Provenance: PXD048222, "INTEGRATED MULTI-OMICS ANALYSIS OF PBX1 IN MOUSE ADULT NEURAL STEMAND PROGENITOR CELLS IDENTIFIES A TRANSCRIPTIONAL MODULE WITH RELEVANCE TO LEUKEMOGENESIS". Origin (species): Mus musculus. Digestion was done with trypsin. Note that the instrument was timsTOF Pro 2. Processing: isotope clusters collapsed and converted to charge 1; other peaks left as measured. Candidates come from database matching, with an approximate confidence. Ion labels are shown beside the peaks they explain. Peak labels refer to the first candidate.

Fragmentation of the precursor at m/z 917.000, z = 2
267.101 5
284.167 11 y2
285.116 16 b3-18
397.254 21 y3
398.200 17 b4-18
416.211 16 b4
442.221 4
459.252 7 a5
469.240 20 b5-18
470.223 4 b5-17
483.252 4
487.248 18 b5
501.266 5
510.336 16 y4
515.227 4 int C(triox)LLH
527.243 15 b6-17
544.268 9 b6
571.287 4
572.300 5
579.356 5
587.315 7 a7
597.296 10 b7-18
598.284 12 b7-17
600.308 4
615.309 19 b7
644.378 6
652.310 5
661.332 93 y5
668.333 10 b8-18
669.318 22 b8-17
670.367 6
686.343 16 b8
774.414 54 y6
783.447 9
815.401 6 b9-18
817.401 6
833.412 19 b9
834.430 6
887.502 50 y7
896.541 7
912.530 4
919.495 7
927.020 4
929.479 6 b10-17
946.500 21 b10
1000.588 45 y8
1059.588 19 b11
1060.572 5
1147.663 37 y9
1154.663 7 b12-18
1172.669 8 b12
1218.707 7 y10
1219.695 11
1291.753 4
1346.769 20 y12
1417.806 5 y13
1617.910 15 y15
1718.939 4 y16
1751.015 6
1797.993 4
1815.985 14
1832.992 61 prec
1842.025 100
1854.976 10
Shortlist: {"NTSLAGAAFLLLC(triox)LLHK": "highly likely, 90%"}
Modifications: trioxidation on C13
Molecular formula: C82H137N21O24S
Calculated mass: 1831.9866 Da
Matched intensity: 75%
Order not shown by the fragments: S3-L4, H16-K17